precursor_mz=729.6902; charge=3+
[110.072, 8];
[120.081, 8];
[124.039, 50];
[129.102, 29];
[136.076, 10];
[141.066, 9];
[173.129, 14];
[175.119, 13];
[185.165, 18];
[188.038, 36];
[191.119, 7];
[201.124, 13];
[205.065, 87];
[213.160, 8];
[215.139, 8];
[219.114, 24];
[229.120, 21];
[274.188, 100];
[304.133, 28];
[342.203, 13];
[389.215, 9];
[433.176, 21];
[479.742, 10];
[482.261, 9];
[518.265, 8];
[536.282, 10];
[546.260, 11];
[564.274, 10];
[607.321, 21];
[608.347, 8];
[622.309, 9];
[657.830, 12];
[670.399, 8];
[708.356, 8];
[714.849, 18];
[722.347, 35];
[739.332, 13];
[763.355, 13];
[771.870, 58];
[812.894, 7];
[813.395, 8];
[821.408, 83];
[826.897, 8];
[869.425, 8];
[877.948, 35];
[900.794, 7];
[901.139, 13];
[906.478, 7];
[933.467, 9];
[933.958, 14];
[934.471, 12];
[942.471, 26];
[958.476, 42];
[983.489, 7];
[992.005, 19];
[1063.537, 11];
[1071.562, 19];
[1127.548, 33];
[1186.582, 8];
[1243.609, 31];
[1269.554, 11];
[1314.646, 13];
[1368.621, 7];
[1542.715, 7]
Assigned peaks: imm H at 110.072, imm F at 120.081, b2-CH4SO at 141.066, y1 at 175.119, int(LV-CO) at 185.165, int(FA-CO) at 191.119, int(VE-CO) at 201.124, b2 at 205.065, int(LV) at 213.160, int(FA) at 219.114, int(VE) at 229.120, y2 at 274.188, b3 at 304.133, int(VEL) at 342.203, y3 at 389.215, b4 at 433.176, y8 2+ at 479.742, b5-CH4SO at 482.261, a5 at 518.265, y9 2+ at 536.282, b5 at 546.260, y5 at 607.321, y11 2+ at 622.309, y12 2+ at 657.830, p-CH4SO 3+ at 708.356, y13 2+ at 714.849, y6 at 722.347, y14-NH3 2+ at 763.355, y14 2+ at 771.870, y15-NH3 2+ at 812.894, y15-NH3 2+ isotope at 813.395, y16-NH3 2+ at 869.425, y16 2+ at 877.948, y17-H2O 2+ at 933.467, y17-NH3 2+ at 933.958, y17 2+ at 942.471, y8 at 958.476, y18-NH3 2+ at 983.489, y18 2+ at 992.005, y9 at 1071.562, y10 at 1186.582, y11 at 1243.609, y12 at 1314.646
Call: GM(ox)VELVNNAGDIHVDFADVR
Conf.: almost certain
Mods: oxidation on M2 | Theoretical neutral mass: 2186.0426 Da | Backbone bonds with an ion: 16 of 19 | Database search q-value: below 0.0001 | Observed mass: 2186.049 Da

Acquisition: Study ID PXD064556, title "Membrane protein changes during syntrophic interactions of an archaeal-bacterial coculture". The study's record names Nitratidesulfovibrio vulgaris str. Hildenborough and Methanococcus maripaludis S2. Recorded for this sample: treatment: monoculture; material: whole cells; medium: CCMA medium, anaerobic, 37 °C; time: stationary phase. Proteins were cut into peptides with trypsin. Acquisition: HCD on Orbitrap Exploris 480.